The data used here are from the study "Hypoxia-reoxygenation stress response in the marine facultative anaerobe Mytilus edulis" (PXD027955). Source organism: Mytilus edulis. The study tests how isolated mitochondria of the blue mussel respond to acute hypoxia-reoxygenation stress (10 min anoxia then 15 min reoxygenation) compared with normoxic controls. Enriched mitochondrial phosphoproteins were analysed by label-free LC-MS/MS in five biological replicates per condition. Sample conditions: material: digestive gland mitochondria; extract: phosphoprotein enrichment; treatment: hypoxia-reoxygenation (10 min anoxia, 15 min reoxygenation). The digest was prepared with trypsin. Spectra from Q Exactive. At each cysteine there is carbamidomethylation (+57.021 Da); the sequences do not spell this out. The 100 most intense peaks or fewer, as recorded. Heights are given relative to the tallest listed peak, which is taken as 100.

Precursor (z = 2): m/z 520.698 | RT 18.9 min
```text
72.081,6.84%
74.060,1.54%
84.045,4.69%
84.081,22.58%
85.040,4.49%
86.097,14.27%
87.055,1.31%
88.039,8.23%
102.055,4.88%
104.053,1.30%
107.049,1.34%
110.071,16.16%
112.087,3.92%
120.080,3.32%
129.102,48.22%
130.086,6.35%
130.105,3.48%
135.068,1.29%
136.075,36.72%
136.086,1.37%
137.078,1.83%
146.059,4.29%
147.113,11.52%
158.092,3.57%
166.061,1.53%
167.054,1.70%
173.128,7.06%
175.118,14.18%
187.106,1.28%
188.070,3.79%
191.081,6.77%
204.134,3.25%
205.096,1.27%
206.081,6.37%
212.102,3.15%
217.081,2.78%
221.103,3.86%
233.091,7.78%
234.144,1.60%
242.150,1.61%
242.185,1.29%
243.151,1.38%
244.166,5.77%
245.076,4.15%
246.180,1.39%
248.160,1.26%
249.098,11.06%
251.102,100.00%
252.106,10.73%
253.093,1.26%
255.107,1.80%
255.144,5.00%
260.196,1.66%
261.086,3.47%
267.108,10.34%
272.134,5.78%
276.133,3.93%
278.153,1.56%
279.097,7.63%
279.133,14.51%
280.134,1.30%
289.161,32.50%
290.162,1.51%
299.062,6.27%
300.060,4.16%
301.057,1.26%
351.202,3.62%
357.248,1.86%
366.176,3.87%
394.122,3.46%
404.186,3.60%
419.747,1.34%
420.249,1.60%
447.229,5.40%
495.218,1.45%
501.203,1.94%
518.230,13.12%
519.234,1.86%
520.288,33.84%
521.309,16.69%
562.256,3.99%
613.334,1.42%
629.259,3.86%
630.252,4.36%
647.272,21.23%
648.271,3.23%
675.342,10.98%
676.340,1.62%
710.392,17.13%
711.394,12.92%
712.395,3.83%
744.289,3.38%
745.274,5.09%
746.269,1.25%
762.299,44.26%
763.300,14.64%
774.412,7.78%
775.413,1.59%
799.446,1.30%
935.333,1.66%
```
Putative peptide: DYDENDNR
Conf.: confident
Elemental formula: C40H57N13O20 | Species: Mytilus edulis
Peak labels: a2 251.10; y6 762.30; Imm-Y 136.08; y2 289.16; y5 647.27; y6 13C 763.30; y1 175.12; y4 518.23; a2 13C 252.11; a1 88.04; b2 279.10; y2-NH3 272.13; y6-NH3 745.27; Imm-E 102.06; Imm-E-H2O 84.05; y5-NH3 630.25; internal-DE 245.08; Imm-R-NH3 112.09; y5-H2O 629.26; y3 404.19; y1-NH3 158.09; b2-H2O 261.09; b3 394.12; y6-H2O 744.29; y5 13C 648.27; internal-DE-CO 217.08; y4-NH3 501.20; y4 13C 519.23; Imm-Y 13C 137.08; y2 13C 290.16; Imm-N 87.06